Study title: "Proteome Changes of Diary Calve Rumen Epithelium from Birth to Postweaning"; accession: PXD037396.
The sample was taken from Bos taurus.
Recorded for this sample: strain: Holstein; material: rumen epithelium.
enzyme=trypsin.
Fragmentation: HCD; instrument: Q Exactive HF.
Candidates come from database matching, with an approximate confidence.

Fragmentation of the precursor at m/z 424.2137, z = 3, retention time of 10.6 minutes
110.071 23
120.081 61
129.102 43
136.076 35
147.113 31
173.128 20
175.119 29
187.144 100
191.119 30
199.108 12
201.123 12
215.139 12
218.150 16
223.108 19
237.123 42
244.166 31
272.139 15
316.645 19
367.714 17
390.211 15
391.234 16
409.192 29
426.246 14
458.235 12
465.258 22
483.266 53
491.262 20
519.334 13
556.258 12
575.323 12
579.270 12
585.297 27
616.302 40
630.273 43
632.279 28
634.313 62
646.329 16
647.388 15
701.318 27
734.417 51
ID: RN[+0.9840]HFVPEAGSR
Probability correct: 90%
Runners-up: -
Modified residues: deamidation on N2
Precursor error: -1.7 ppm
Protein match: Collagen alpha-3(VI) chain (COL6A3, E1BB91)
Organism: Bos taurus
Identified fragments: 110.071 imm H, 120.081 imm F, 175.119 y(1), 272.139 b(2), 390.211 y(4), 409.192 b(3), 556.258 b(4), 616.302 y(6)